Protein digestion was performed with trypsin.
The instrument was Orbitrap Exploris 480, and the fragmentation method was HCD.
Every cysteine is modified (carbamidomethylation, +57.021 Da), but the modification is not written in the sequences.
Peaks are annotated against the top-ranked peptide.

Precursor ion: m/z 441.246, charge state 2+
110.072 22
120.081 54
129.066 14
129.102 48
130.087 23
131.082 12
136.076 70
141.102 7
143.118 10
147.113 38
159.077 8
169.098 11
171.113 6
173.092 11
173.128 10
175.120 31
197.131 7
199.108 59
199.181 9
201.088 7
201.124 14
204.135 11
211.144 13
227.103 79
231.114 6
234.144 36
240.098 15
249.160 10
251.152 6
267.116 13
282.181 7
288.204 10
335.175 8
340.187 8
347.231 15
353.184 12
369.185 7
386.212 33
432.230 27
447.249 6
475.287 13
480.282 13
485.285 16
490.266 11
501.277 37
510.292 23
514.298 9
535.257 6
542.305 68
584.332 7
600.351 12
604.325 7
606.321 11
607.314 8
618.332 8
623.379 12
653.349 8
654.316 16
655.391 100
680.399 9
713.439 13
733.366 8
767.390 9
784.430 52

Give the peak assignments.
175.12 -> y1, 386.21 -> y4, 485.29 -> y5, 542.31 -> y6, 655.39 -> y7, 784.43 -> y8, 227.10 -> b2, 340.19 -> b3, 369.19 -> y4-NH3, 199.11 -> a2

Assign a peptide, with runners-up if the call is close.
PELGVGPGR 99%

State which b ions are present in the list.
b2 and b3.

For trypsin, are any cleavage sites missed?
None were missed.

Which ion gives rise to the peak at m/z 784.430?
The signal at m/z 784.430 is annotated y8: the last 8 residues (ELGVGPGR), charge 1+.

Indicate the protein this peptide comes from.
Dual E2 ubiquitin-conjugating enzyme/E3 ubiquitin-protein ligase BIRC6 (Birc6, O88738), residues 271 to 279.